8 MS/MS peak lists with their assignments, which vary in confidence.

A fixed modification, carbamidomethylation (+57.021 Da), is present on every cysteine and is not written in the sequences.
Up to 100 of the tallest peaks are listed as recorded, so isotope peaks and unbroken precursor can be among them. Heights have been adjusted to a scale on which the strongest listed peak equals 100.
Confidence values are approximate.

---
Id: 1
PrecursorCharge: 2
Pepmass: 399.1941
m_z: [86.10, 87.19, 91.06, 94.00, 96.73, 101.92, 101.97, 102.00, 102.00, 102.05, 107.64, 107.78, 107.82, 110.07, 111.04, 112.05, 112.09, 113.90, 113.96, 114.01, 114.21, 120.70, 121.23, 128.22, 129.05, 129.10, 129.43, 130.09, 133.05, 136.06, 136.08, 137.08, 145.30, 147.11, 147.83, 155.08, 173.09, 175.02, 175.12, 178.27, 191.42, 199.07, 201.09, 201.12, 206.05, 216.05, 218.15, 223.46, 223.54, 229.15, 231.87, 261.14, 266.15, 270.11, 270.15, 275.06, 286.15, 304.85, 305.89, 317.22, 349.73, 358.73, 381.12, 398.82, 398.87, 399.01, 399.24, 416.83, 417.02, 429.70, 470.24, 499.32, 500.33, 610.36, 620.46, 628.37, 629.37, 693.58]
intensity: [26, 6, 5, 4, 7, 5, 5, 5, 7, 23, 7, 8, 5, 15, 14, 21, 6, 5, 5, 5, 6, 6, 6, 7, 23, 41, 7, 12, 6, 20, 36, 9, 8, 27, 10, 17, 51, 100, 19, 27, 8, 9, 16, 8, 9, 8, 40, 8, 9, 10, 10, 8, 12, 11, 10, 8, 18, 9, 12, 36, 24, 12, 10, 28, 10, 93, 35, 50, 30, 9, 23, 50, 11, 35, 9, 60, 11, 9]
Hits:
* AES[Phospho]IVAK: high
Precursor neutral mass: 796.374 Da
Identified fragments: 147.11 y1; 218.15 y2; 317.22 y3; 201.09 b2; 129.10 y1-H2O; 130.09 y1-NH3; 201.12 y2-NH3; 499.32 y5-H3PO4; 628.37 y6-H3PO4; 270.11 b3-H3PO4; 173.09 a2; 86.10 imm(L/I); 102.05 imm(E); 500.33 y5-H3PO4 M+1; 629.37 y6-H3PO4 M+1

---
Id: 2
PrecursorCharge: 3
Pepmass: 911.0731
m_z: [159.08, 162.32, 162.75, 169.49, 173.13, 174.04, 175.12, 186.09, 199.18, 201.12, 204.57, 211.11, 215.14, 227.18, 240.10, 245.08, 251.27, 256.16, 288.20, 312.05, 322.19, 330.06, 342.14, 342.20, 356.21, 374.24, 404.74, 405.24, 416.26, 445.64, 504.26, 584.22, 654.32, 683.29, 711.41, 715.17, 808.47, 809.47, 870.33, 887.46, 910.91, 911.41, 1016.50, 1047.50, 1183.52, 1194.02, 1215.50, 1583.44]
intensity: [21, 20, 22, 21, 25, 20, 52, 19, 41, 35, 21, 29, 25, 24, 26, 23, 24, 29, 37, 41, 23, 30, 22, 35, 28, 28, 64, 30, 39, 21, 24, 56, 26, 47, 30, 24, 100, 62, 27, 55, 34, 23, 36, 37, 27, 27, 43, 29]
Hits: unassigned
Precursor neutral mass: 2730.197 Da

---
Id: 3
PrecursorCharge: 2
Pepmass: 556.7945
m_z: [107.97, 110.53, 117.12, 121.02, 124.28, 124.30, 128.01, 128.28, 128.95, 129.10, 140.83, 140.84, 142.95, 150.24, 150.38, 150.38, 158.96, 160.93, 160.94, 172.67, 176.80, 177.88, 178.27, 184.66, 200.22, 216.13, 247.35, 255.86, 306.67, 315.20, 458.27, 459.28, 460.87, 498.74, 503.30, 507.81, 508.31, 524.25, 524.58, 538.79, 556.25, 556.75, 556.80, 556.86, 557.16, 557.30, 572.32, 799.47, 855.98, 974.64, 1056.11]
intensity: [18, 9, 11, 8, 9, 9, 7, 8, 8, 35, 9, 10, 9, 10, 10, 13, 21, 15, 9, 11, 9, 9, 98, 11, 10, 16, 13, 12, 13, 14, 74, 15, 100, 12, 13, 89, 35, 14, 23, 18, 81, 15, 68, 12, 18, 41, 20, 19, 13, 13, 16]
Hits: none found
Precursor neutral mass: 1111.574 Da

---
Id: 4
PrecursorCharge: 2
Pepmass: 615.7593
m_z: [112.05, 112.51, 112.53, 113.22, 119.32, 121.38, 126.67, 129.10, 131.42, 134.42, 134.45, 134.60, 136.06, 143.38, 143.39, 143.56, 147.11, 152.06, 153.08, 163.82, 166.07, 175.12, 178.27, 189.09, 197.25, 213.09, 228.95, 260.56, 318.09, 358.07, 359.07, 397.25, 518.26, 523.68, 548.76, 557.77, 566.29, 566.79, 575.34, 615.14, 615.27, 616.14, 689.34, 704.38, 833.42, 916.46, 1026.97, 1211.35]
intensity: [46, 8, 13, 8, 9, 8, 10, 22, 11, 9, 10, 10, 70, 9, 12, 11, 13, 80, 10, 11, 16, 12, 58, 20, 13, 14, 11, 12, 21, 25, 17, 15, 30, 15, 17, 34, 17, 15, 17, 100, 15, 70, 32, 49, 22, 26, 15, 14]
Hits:
* DTT[Phospho]EETEVVK: low
* DT[Phospho]TEETEVVK: low
Precursor neutral mass: 1229.504 Da
Identified fragments for the leading candidate: 147.11 y1; 575.34 y5; 704.38 y6; 833.42 y7; 129.10 y1-H2O; 916.46 y8-H3PO4; 189.09 a2

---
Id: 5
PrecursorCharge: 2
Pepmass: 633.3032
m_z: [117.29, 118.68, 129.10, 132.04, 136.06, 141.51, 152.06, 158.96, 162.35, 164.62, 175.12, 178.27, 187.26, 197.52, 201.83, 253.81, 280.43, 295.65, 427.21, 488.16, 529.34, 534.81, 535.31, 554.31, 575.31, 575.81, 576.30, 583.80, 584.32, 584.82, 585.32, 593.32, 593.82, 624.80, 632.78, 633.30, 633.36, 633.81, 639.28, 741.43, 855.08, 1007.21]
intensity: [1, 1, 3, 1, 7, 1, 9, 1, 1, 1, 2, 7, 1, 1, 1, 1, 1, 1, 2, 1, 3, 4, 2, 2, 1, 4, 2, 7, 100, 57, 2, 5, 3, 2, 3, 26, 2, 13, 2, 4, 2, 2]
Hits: unidentified
Precursor neutral mass: 1264.592 Da

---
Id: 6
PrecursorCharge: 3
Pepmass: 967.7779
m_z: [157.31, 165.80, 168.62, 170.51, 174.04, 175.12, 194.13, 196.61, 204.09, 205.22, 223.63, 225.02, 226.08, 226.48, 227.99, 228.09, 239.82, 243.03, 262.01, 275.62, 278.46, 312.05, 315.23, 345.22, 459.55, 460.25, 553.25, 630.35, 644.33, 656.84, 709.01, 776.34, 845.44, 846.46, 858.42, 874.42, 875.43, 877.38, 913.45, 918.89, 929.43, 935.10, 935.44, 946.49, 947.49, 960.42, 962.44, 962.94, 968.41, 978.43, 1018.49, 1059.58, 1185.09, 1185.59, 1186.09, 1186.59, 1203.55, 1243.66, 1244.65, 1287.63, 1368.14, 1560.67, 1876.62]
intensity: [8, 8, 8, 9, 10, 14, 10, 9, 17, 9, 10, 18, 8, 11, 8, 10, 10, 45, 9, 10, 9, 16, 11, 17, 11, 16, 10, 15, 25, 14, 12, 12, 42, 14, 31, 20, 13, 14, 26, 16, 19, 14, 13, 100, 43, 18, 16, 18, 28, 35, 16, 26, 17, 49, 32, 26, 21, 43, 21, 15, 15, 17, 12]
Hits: no peptide assigned
Precursor neutral mass: 2900.312 Da

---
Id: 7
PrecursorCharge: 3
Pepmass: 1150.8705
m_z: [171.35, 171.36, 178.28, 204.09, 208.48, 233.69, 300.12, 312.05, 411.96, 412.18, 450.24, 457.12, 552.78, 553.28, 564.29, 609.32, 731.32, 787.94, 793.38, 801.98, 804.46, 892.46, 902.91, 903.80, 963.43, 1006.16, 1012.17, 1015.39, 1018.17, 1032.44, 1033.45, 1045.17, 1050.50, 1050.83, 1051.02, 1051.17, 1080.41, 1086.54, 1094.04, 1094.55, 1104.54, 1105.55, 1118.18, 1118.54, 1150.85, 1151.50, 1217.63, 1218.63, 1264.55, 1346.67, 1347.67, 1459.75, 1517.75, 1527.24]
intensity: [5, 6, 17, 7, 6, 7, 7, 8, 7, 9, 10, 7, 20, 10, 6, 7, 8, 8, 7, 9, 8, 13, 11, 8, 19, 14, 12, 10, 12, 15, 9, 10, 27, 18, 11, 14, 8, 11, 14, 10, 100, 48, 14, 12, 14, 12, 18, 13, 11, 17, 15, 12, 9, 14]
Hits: not identified
Precursor neutral mass: 3449.590 Da

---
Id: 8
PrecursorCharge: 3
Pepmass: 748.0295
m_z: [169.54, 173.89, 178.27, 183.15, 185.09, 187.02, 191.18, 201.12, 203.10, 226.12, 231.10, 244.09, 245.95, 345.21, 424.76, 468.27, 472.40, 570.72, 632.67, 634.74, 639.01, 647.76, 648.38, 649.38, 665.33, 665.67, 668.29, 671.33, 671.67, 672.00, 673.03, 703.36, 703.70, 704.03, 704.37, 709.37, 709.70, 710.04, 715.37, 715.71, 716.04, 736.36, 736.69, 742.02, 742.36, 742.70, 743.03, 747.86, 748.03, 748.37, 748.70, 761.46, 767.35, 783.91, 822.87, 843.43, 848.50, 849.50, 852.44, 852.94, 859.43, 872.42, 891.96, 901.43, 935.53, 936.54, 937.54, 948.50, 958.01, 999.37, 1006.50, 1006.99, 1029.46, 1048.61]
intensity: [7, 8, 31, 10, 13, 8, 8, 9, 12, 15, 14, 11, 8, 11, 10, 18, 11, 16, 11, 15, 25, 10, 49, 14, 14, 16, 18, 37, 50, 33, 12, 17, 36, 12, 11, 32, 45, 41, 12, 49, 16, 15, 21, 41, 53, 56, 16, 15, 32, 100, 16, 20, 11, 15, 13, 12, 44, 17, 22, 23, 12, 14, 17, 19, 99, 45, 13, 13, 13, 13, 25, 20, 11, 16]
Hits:
* ETPLHSS[Phospho]SSTSLSSLFRPTK: very low
* ETPLHSSSS[Phospho]TSLSSLFRPTK: very low
* ETPLHSSS[Phospho]STSLSSLFRPTK: very low
* ETPLHSSSSTS[Phospho]LSSLFRPTK: very low
Precursor neutral mass: 2241.067 Da
Identified fragments for the leading candidate: 345.21 y3; 648.38 y5; 761.46 y6; 848.50 y7; 424.76 y7 2+; 935.53 y8; 468.27 y8 2+; 1048.61 y9; 901.43 y16 2+; 1006.50 y18 2+; 671.33 y18 3+; 231.10 b2; 665.33 b6; 783.91 y15-H3PO4 2+; 852.44 y16-H3PO4 2+; 203.10 a2; 715.37 p-H3PO4 3+; 742.02 p-H2O 3+; 748.03 p 3+; 201.12 int SL; 649.38 y5 M+1; 671.67 y18 3+ M+1; 672.00 y18 3+ M+2; 742.36 p-H2O 3+ M+1; 742.70 p-H2O 3+ M+2; 743.03 p-H2O 3+ M+3; 849.50 y7 M+1; 852.94 y16-H3PO4 2+ M+1; 936.54 y8 M+1; 937.54 y8 M+2; 1006.99 y18 2+ M+1

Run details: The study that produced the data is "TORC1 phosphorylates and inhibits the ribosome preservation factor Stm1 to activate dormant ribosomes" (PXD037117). Species listed for the study: Saccharomyces cerevisiae and Homo sapiens. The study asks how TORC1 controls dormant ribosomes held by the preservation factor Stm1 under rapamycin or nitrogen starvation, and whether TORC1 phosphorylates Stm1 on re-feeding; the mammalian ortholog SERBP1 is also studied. Spectra were acquired on Orbitrap Fusion Lumos.